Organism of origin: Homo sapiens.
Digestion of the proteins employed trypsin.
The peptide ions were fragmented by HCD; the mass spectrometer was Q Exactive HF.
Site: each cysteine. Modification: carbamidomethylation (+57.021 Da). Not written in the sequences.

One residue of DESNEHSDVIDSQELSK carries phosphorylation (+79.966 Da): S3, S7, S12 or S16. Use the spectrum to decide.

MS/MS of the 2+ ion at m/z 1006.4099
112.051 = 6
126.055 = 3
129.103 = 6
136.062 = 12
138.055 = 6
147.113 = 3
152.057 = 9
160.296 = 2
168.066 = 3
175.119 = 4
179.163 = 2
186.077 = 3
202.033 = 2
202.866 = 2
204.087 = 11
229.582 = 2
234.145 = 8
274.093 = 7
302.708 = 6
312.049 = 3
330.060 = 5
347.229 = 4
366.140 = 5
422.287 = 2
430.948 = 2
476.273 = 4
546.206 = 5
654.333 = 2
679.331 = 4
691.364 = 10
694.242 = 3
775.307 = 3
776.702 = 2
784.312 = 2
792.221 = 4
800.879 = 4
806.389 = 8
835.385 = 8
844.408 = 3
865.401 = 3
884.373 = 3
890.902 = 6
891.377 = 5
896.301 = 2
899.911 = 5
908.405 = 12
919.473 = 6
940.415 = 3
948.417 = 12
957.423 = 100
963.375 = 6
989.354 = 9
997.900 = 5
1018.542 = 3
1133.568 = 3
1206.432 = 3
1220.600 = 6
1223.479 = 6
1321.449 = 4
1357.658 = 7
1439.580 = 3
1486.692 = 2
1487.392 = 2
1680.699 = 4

Checked against y12++ at 679.331, y11 at 1220.600 and y12 at 1357.658: S3 fits, no fit for S7. Take y6 at 691.364, y7 at 806.389 and y12 at 1357.658: this evidence fits S3 and not S12. S3 accounts for y2 at 234.145, y6 at 691.364 and y7 at 806.389, which S16 cannot do. Modification site S3, peptide DES[+79.9663]NEHSDVIDSQELSK.

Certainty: 99%
Fragment matches:
957.423 precursor-H3PO4++
691.364 y6
806.389 y7
234.145 y2
835.385 y15-H3PO4++
1357.658 y12
919.473 y8
129.103 y1-H2O
1220.600 y11
1223.479 b11-H3PO4
899.911 y16-H3PO4++
997.900 precursor-NH3++
679.331 y12++
792.221 b6
1321.449 b11
347.229 y3
1680.699 b15-H3PO4
476.273 y4
800.879 y14++
1206.432 b10
694.242 b6-H3PO4
1018.542 y9
147.113 y1
1133.568 y10
884.373 y15++
896.301 b8-H3PO4
784.312 b14-H3PO4++
1486.692 y13